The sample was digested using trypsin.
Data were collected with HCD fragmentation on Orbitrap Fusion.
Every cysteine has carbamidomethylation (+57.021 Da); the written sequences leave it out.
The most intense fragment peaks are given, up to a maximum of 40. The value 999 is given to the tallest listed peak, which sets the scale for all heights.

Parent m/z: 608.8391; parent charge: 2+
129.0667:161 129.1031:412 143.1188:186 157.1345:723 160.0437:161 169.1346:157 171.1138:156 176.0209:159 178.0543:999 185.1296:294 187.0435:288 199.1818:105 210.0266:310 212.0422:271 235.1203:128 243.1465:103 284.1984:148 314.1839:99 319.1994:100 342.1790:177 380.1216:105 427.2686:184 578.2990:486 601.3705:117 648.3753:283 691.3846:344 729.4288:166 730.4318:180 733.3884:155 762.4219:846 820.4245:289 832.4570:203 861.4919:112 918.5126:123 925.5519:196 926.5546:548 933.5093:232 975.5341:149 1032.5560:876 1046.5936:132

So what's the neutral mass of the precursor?
With 1.00728 as the proton mass, (m/z − 1.00728) × 2 = 1215.664 Da.

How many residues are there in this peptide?
The peptide has 14 residues.

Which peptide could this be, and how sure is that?
ALGGGVAIGAMTAK (99%)

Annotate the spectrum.
y_1-H2O 129.10, a_2 157.13, b_2 185.13, internal-VAI 284.20, y_3 319.20, y_6 578.30, y_7 691.38, y_8 762.42, y_9 861.49, y_10 918.51, y_11 975.53, y_12 1032.56

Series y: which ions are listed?
y3, y6, y7, y8, y9, y10, y11 and y12.

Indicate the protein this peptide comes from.
Acetylornithine aminotransferase (argD, Q1PX83, Kuenenia stuttgartiensis), residues 250 to 263.